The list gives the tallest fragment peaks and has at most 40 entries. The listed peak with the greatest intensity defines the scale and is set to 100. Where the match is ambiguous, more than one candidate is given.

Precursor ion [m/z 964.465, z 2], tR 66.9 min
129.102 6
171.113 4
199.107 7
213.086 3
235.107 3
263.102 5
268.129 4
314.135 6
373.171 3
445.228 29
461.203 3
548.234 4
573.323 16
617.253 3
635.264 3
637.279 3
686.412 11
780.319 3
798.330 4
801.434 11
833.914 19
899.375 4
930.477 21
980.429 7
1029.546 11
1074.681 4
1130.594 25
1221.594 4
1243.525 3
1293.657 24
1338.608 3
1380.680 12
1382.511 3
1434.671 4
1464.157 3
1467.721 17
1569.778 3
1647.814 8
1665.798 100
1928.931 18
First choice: FDPTSSYTVEDLKPDTL
How sure: 0.99
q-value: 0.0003 | Residues the ladder does not order: F1-D2, P3-T4, P14-L17
What each peak is: 171.113 internal PT-CO, 199.107 internal PT, 213.086 internal DP, 235.107 a2, 263.102 b2, 314.135 internal DPT, 373.171 internal PTSS, 445.228 y4, 461.203 b4, 548.234 b5, 573.323 y5, 617.253 b6-H2O, 635.264 b6, 637.279 internal PTSSYT, 686.412 y6, 780.319 b7-H2O, 798.330 b7, 801.434 y7, 899.375 b8, 930.477 y8, 980.429 b9-H2O, 1029.546 y9, 1130.594 y10, 1293.657 y11, 1380.680 y12, 1467.721 y13, 1647.814 y15-H2O

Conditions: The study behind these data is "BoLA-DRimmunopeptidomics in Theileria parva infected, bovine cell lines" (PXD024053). The material is from Bos taurus. A protease was not used on the sample before the peptides were measured.